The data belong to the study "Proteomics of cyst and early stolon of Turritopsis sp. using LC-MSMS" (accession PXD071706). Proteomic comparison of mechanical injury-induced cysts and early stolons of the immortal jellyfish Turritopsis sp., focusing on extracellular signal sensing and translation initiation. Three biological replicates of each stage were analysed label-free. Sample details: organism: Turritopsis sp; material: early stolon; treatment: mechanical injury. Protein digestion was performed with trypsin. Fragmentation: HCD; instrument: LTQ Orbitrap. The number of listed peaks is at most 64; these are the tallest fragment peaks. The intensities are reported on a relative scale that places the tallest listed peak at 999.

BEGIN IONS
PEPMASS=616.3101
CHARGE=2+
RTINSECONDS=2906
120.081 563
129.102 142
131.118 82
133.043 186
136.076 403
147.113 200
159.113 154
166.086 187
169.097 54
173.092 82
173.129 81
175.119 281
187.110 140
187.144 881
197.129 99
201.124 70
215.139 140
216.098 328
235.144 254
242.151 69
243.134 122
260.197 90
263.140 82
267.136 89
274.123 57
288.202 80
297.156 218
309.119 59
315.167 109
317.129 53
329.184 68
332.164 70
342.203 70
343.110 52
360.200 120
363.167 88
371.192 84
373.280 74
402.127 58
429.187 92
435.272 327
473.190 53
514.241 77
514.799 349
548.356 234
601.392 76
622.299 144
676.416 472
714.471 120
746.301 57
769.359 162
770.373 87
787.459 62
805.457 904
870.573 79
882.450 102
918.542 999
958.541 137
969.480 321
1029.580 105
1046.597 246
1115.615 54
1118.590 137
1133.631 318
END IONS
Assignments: Imm-F 120.08, Imm-Y 136.08, y8 969.48, y1 175.12, a2 235.14, y6 769.36, y5 622.30, y3 360.20, y7 882.45, b2 263.14, b3-H2O 332.16
Best match: VYSLFFDQGR
Probability: 99%
Elemental formula: C58H82N14O16
Theoretical neutral mass: 1230.6033 Da
Backbone bonds with an ion: 6 of 9
Observed mass: 1230.606 Da
Residues whose order the peaks leave open: V1-Y2, F6-D7, Q8-G9